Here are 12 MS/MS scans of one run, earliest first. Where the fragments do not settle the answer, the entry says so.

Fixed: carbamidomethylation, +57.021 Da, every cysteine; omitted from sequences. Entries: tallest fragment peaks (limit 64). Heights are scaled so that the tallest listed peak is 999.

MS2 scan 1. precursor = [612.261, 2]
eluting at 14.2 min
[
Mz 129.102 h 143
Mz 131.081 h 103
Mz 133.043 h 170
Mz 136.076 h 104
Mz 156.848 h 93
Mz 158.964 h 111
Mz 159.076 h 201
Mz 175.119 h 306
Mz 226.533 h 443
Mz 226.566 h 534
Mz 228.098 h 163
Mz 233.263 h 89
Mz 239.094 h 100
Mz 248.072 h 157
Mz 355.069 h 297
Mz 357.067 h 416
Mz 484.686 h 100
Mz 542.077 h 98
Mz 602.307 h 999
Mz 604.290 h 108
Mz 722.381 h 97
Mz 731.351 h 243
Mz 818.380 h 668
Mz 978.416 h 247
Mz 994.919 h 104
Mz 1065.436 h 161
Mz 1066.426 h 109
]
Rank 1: ASSCSEPCVAR (prob. 0.99)
What each peak is:
131.081	a2
133.043	Imm-C(cam)
159.076	b2
175.119	y1
228.098	b3-H2O
248.072	int. SC
602.307	y5
731.351	y6
818.380	y7
978.416	y8
1065.436	y9

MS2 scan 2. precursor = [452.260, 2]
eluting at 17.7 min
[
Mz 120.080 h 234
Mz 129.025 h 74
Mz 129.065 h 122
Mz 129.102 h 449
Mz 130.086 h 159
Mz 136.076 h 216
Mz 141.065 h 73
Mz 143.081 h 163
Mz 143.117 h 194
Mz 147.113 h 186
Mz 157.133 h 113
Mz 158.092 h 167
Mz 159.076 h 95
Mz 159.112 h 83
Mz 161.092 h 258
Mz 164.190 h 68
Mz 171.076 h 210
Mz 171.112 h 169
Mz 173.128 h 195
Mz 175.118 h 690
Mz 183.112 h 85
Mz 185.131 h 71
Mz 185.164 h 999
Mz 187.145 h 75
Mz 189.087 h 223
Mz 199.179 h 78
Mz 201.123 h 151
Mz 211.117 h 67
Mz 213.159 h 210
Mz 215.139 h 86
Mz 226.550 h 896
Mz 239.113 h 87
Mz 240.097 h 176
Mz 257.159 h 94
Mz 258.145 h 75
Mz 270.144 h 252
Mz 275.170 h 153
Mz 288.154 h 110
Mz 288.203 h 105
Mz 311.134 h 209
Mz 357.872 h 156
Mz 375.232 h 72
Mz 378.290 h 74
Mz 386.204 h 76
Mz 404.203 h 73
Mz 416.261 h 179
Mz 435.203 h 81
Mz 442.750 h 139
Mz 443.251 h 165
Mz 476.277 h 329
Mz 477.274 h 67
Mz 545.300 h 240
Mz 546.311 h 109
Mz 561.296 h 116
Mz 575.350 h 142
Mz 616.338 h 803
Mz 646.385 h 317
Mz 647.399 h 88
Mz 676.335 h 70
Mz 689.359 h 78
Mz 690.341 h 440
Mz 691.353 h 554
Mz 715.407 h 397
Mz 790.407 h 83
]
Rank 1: QQAVTSLR selected as M+1 (prob. 0.99)
What each peak is:
158.092	y1-NH3
175.118	y1
239.113	b2-H2O
240.097	b2-NH3
270.144	int. VTS-H2O
288.154	int. VTS
288.203	y2
311.134	b3-NH3
375.232	y3
442.750	precursor-H2O²⁺
443.251	precursor-H2O²⁺ 13C
476.277	y4
575.350	y5
646.385	y6

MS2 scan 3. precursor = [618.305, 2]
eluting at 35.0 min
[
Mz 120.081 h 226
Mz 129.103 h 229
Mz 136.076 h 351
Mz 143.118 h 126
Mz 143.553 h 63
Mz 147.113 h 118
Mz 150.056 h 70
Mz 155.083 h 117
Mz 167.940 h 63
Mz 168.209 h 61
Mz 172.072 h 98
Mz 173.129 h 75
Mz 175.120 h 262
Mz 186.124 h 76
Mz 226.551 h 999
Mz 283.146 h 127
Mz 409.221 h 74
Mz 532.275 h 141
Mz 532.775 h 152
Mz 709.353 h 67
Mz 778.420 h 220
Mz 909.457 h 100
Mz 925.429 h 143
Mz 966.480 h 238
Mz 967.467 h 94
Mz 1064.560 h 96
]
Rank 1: NGPGMQQLAYR selected as M+1 (prob. 0.99)
What each peak is:
136.076	Imm-Y
172.072	b2
175.120	y1
409.221	y3
532.275	y9²⁺
532.775	y9²⁺ 13C
778.420	y6
909.457	y7
966.480	y8

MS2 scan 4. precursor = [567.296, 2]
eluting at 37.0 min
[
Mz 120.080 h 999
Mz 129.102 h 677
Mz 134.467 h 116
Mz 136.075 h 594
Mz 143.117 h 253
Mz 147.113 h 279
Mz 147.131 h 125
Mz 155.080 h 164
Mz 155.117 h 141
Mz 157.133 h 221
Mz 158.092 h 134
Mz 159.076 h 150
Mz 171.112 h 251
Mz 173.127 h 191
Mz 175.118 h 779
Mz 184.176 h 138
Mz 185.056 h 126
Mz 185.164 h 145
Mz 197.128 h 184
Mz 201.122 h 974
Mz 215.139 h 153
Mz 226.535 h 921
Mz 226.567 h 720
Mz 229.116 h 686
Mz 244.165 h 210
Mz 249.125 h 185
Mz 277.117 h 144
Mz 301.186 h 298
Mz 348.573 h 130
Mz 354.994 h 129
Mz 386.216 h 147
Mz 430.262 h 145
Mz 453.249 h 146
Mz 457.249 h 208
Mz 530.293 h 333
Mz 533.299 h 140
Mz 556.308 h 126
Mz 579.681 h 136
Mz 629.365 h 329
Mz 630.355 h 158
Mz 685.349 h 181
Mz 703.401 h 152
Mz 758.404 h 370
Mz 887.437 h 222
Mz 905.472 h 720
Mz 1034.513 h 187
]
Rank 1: unknown

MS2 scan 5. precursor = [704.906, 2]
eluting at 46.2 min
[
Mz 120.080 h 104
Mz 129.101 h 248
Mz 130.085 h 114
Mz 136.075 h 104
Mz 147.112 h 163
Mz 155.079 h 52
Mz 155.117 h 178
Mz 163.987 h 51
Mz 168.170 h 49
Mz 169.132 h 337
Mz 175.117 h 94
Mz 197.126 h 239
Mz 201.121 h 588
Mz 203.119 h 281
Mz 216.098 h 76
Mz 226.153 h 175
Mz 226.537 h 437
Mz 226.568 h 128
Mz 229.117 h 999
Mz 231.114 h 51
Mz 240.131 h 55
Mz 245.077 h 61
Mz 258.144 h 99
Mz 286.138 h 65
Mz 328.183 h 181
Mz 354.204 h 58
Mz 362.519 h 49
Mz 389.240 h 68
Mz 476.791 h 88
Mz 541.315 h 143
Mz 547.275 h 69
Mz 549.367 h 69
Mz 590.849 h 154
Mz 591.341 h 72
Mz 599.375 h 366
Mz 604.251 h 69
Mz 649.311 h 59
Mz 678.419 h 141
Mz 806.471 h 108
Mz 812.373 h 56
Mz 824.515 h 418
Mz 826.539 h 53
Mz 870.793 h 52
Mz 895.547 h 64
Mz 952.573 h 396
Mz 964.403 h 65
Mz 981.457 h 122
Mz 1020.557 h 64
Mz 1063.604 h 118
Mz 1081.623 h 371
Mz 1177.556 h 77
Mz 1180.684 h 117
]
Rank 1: no reliable match

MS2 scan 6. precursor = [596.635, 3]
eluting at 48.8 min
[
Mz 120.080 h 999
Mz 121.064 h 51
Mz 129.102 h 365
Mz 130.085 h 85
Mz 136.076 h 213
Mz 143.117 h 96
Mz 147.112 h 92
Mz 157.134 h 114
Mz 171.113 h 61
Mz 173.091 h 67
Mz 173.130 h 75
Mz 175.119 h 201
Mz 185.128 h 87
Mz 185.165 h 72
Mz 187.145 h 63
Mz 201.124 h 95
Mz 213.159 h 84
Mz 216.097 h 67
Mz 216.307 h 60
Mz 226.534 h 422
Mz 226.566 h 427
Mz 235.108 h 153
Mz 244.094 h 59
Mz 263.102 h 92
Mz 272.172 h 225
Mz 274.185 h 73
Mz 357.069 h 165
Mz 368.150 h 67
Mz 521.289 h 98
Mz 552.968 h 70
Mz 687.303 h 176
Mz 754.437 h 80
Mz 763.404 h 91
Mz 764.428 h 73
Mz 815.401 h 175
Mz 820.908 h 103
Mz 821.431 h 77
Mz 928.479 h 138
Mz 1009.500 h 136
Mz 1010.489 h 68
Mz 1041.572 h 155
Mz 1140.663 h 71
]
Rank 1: unassigned

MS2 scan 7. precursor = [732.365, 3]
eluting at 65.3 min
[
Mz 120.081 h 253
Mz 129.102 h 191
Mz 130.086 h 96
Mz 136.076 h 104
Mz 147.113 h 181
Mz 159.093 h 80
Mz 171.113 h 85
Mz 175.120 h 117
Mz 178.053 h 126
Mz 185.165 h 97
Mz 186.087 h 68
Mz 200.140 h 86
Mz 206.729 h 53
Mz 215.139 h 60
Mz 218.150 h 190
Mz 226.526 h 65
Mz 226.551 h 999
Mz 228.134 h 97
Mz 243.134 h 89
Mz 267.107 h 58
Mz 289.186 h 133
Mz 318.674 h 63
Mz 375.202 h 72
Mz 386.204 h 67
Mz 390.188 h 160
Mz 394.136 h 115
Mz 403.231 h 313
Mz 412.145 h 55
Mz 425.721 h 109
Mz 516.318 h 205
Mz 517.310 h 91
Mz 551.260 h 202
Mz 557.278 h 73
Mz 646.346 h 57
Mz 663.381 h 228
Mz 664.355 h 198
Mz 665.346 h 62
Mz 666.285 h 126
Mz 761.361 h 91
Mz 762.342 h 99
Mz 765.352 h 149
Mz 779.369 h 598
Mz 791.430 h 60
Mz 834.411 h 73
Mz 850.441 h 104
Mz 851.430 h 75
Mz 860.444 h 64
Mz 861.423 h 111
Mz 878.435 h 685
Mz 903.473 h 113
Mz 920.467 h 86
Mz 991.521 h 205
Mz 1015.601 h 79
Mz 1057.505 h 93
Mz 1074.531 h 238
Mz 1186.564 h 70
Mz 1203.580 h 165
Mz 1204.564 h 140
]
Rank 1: LPFQTQ(deam)DLMELVHCHVAR (prob. 0.25); LPFQ(deam)TQDLMELVHCHVAR (prob. 0.20); LPFQTQDLMELVHCHVAR selected as M+1 (prob. 0.10)
What each peak is for the leading candidate:
120.081	Imm-F
175.120	y1
390.188	y6²⁺
762.342	y6-NH3
779.369	y6
878.435	y7
991.521	y8
1057.505	b9-H2O

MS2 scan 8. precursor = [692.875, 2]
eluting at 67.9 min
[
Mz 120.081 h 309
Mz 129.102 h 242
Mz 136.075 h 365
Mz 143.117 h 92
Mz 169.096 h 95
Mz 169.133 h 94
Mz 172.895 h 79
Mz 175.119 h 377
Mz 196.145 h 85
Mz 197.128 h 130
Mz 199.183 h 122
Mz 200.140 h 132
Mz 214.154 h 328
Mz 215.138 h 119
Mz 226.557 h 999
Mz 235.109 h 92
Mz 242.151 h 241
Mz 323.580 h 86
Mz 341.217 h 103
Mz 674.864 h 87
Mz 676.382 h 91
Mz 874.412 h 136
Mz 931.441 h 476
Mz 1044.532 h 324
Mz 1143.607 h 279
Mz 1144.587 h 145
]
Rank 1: not identified

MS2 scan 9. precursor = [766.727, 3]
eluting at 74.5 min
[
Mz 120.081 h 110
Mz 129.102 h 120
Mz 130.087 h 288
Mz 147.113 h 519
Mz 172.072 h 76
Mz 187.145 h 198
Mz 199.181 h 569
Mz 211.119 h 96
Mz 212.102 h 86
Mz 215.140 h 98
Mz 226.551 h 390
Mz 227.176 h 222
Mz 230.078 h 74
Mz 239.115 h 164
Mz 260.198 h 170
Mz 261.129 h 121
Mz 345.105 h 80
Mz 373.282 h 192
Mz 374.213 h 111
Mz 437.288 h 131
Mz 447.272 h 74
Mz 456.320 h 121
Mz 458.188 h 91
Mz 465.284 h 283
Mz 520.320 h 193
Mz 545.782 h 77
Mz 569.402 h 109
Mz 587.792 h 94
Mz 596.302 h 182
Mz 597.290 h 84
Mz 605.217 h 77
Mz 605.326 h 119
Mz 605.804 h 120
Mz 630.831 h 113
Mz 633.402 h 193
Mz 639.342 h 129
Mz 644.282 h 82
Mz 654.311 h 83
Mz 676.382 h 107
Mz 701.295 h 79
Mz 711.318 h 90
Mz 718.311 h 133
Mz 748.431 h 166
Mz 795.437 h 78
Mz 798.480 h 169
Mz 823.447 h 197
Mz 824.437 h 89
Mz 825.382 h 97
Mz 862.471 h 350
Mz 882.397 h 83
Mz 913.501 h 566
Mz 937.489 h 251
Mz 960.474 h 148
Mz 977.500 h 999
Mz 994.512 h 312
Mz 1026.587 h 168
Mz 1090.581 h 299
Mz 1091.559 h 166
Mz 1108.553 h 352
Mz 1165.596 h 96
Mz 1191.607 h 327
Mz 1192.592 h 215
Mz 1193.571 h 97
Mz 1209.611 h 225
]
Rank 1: N(deam)GILASPQSAPGNLDNSKSGEIK (prob. 0.40); NGILASPQSAPGN(deam)LDNSKSGEIK (prob. 0.15); NGILASPQSAPGNLDNSKSGEIK selected as M+1 (prob. 0.10); NGILASPQ(deam)SAPGNLDNSKSGEIK (prob. 0.05)
What each peak is for the leading candidate:
129.102	y1-H2O
130.087	y1-NH3
147.113	y1
260.198	y2
545.782	y10²⁺
748.431	y7
862.471	y8
960.474	y9-NH3
977.500	y9
1090.581	y10

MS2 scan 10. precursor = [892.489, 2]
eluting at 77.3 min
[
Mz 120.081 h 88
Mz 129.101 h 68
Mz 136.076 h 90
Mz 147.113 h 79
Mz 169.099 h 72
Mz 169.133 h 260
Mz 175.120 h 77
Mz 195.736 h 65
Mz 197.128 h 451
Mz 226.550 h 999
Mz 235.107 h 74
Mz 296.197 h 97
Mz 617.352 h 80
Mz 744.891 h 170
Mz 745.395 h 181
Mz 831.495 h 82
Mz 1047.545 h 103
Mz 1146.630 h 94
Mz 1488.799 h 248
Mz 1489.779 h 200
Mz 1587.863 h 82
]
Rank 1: VPVPTGSVTDLTVELD(me)K (prob. 0.25); VPVPTGSVTDLTVE(me)LDK (prob. 0.15)
What each peak is for the leading candidate:
129.101	y1-H2O
147.113	y1
169.133	a2
197.128	b2
296.197	b3
617.352	y5
744.891	y14²⁺
745.395	y14²⁺ 13C
831.495	y7
1047.545	y9
1146.630	y10
1488.799	y14
1587.863	y15

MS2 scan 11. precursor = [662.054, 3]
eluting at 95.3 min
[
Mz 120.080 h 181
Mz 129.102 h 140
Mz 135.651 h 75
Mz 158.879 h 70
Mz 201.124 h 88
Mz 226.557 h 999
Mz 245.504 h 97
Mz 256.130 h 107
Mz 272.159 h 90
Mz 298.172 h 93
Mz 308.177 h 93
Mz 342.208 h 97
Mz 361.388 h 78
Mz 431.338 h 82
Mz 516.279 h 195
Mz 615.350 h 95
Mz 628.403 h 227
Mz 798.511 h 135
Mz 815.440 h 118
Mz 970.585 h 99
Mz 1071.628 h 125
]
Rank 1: PASLFVQAVTATGLPVTIAK (prob. 0.90)
What each peak is:
120.080	Imm-F
129.102	y1-H2O
201.124	y2-NH3
256.130	b3
272.159	int. ASL
516.279	b5
615.350	b6
628.403	y6
798.511	y8
970.585	y10
1071.628	y11

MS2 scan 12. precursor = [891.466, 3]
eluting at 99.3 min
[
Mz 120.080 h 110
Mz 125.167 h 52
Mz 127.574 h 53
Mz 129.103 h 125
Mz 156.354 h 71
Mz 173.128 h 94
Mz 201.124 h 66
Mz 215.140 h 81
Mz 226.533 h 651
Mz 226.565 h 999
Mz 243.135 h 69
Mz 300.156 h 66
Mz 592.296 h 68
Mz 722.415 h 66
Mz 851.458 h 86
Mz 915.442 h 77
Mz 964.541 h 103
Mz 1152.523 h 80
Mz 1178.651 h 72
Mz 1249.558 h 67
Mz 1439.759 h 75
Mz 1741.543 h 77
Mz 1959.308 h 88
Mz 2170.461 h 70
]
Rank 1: LSTDELLDAFKEMTLIELSEFVK selected as M+1 (prob. 0.60)
What each peak is:
120.080	Imm-F
129.103	y1-H2O
173.128	a2
201.124	b2
592.296	y5-NH3
722.415	y6
851.458	y7
964.541	y8
1178.651	y10

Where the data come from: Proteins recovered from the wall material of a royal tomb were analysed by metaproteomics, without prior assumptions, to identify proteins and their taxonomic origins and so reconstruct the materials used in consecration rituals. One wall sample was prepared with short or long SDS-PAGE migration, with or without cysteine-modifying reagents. Experimental condition: material: tomb wall material. The sample was digested using trypsin. Fragmentation: HCD; instrument: Orbitrap Exploris 480.